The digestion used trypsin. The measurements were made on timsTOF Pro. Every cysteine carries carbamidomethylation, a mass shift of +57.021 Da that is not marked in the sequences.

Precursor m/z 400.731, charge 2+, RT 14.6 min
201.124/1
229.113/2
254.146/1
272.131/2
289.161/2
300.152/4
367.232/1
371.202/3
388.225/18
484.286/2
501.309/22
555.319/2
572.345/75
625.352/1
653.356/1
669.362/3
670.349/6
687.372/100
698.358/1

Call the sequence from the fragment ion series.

The precursor appears at m/z 400.731 with charge 2+; its neutral mass is 799.447 Da.

The y ions, taken from the C-terminus, build up from water plus a proton (19.018):
y2 289.161: +270.143 = a gap that may be N + R (this step gives no order)
y3 388.225: +99.064 = V
y4 501.309: +113.084 = L/I
y5 572.345: +71.036 = A
y6 687.372: +115.027 = D
From the last y ion up to MH+: 113.08 = L/I

The b series goes from the N-terminus, and its starting value is a proton (1.007):
b2 229.113: +228.106 = a gap that may be D + L/I, or E + V, or M + P, or N + N (this step gives no order)
b3 300.152: +71.039 = A

Reading, N- to C-terminus: LDALV<gap 270.143> (unresolved stretches are given as masses). Any L could be I.

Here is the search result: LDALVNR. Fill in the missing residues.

270.143 Da is NR, whose residues add up to 270.144.
Total: 799.455 Da calculated, 799.447 Da from the precursor.

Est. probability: 0.99
Fragment annotation:
201.12  a2
229.11  b2
272.13  y2-NH3
289.16  y2
300.15  b3
371.20  y3-NH3
388.23  y3
484.29  y4-NH3
501.31  y4
555.32  y5-NH3
572.35  y5
669.36  y6-H2O
670.35  y6-NH3
687.37  y6